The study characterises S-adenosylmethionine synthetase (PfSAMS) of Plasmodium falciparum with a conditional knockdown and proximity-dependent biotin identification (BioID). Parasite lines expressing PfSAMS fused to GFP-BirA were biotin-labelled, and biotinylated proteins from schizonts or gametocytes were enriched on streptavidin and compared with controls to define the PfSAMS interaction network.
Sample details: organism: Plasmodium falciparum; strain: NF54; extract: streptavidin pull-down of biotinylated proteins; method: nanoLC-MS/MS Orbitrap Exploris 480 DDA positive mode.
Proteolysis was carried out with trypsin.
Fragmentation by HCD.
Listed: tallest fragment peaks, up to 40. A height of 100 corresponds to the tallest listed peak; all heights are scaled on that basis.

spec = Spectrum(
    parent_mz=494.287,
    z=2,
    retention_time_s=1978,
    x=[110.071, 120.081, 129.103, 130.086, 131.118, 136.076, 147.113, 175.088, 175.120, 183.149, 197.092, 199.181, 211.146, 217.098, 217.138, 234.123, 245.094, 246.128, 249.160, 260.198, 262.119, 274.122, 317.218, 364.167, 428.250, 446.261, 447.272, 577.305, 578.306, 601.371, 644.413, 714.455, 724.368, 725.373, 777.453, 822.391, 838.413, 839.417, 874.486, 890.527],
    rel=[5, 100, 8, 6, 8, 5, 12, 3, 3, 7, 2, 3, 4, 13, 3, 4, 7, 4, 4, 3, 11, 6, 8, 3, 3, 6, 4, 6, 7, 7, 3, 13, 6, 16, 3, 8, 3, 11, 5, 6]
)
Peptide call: LC[Carbamidomethyl]LELIAR (strong, 90%)
Mods: carbamidomethylation on C2 | Calculated monoisotopic mass: 986.5583 Da | Matched intensity: 11% | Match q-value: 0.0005 | Residues whose order the peaks leave open: E4-A7
Peak identities: 175.120 [y1+] | 601.371 [y5+] | 714.455 [y6+] | 874.486 [y7+] | 274.122 [b2+] | 246.128 [a2+]
Apparently also in the isolation window: FNFMEGLK (2+), giving 147.113 [y1+] | 260.198 [y2+] | 262.119 [b2+] | 317.218 [y3+] | 446.261 [y4+] | 577.305 [y5+] | 838.413 [y7+]